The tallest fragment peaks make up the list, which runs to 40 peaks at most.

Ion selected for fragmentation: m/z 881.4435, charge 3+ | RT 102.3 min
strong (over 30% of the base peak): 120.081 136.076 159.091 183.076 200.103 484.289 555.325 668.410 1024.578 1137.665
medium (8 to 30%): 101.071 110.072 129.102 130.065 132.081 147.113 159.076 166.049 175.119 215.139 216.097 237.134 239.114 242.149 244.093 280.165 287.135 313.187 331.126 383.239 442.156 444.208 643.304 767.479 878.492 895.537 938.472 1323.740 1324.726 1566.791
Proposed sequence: AQSGN(deam)ALQASFDQWLEQVLATHVK (confidence 0.95)
Molecular formula: C117H180N32O38
Monoisotopic mass: 2641.3136 Da
Precursor error: -1.9 ppm
Matched intensity: 81%
Bond coverage: 13 of 23
Protein match: Aluminum tubes, isoform G (alt, Q960Y8)
Observed mass: 2641.309 Da
Assigned peaks: {"immonium Q": 101.071, "immonium H": 110.072, "immonium F": 120.081, "y1-H2O+": 129.102, "y1+": 147.113, "int AS": 159.076, "immonium W": 159.091, "b2-NH3+": 183.076, "b2+": 200.103, "int QS": 216.097, "int HV": 237.134, "int TH": 239.114, "int LQ": 242.149, "int DQ": 244.093, "b3+": 287.135, "int ALQ": 313.187, "int SGN(deam)A": 331.126, "y3+": 383.239, "b5-NH3+": 442.156, "y4+": 484.289, "y5+": 555.325, "b7+": 643.304, "y6+": 668.410, "y7+": 767.479, "y8+": 895.537, "y9+": 1024.578, "y10+": 1137.665, "y11+": 1323.740}

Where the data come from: Source organism: Drosophila melanogaster. Proteolysis: trypsin. Instrument: Q Exactive, HCD.